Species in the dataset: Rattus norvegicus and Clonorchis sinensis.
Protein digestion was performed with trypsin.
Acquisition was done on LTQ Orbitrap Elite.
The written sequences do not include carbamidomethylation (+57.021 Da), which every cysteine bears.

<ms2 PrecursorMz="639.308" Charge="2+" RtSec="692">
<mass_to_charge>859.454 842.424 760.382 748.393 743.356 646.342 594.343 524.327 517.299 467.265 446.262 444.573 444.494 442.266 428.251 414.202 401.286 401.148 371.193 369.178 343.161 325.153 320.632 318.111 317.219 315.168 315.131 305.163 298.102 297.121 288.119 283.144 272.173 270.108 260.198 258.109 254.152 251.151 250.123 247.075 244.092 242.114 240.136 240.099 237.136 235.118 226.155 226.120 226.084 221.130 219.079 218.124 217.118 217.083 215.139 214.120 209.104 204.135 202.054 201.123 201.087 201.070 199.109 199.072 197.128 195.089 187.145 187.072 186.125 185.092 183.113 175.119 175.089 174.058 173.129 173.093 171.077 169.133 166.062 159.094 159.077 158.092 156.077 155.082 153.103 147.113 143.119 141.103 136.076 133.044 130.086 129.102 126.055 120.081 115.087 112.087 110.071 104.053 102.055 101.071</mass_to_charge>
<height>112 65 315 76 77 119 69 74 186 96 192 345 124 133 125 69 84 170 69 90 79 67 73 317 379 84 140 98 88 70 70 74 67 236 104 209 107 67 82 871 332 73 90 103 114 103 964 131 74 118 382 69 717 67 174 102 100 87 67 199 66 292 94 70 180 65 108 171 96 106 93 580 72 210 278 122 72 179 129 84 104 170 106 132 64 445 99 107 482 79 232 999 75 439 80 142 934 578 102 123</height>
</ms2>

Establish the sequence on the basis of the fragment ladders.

The precursor m/z of 639.308 at charge 2+ translates to a neutral mass of 1276.601 Da.

y-ion ladder, read starting at the C-terminus, from H2O plus a proton (19.018):
y1 147.113: +128.095 = K
y2 260.198: +113.085 = L/I
y3 317.219: +57.021 = G
y4 446.262: +129.043 = E
y5 517.299: +71.037 = A
y6 646.342: +129.043 = E
y7 760.382: +114.040 = N
y8 859.454: +99.072 = V
Interval from the last y ion to the full peptide (MH+): 418.15 = unidentified residues

From the N-terminus, the b series, with one proton (1.007) as its origin:
b2 247.075: +246.068 = tentatively D + M, order unknown
b3 318.111: +71.036 = A

b 318.111 plus y 859.454 differs from the neutral mass plus two protons by 101.05 = T

Reading, N- to C-terminus: [246.068]ATVNEAEGLK (unresolved stretches are given as masses). Leu and Ile weigh the same, so both are written L.

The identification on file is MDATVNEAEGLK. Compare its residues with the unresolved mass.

246.068 Da is MD, whose residues add up to 246.067.
Total: 1276.597 Da calculated, 1276.601 Da from the precursor.

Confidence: 99%
Matched peaks:
102.055,Imm-E
104.053,Imm-M
129.102,y1-H2O
130.086,y1-NH3
147.113,y1
219.079,a2
240.099,internal AEG-H2O
247.075,b2
258.109,internal AEG
260.198,y2
270.108,internal DAT-H2O
288.119,internal DAT
297.121,internal NEA-H2O
315.131,internal NEA
315.168,internal TVN
317.219,y3
318.111,b3
325.153,internal VNE-H2O
343.161,internal VNE
371.193,internal AEGL
401.148,b4-H2O
414.202,internal VNEA
428.251,y4-H2O
446.262,y4
517.299,y5
646.342,y6
743.356,y7-NH3
760.382,y7
842.424,y8-NH3
859.454,y8